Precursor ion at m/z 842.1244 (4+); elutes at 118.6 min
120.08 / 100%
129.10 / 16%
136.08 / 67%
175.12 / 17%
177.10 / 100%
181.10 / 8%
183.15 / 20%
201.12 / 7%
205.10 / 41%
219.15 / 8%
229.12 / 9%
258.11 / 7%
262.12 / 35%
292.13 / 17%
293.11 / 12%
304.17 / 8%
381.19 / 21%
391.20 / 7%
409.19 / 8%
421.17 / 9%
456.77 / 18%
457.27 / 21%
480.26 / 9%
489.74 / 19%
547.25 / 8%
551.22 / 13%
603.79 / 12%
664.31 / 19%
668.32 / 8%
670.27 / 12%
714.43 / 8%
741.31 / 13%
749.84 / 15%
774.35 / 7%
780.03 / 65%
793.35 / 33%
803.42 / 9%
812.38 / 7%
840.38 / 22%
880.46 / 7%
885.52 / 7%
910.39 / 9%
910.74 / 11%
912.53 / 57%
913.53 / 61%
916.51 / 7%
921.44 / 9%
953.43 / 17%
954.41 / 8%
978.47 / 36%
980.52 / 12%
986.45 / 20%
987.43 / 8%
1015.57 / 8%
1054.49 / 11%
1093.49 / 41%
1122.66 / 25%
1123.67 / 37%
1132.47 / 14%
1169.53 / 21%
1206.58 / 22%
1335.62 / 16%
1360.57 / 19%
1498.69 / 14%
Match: GFGFVEFEDPRDADDAVYELDGKELC[Carbamidomethyl]SER
Chance of being right: 99%
Monoisotopic mass: 3364.4830 Da
Precursor error: -4.3 ppm
Bonds covered: 16 of 28
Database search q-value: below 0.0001
Protein match: Serine/arginine-rich splicing factor 5 (Srsf5, O35326)
Taxon: Mus musculus
Neutral mass: 3364.468 Da
Identified fragments: {"120.08": "imm F", "136.08": "imm Y", "175.12": "y1", "177.10": "a2", "201.12": "int. VE-CO", "205.10": "b2", "229.12": "int. VE", "262.12": "b3", "304.17": "y2", "381.19": "a4", "391.20": "y3", "409.19": "b4", "489.74": "y8 2+", "547.25": "y9 2+", "551.22": "y4", "603.79": "y10 2+", "664.31": "y5", "668.32": "y11 2+", "749.84": "y12 2+", "780.03": "y20 3+", "793.35": "y6", "921.44": "y7", "978.47": "y8", "1093.49": "y9", "1169.53": "y20 2+", "1206.58": "y10", "1335.62": "y11", "1498.69": "y12"}

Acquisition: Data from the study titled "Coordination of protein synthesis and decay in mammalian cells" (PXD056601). Sample origin: Mus musculus. The protease here was trypsin. Spectra were acquired by HCD fragmentation; the instrument was Orbitrap Exploris 480.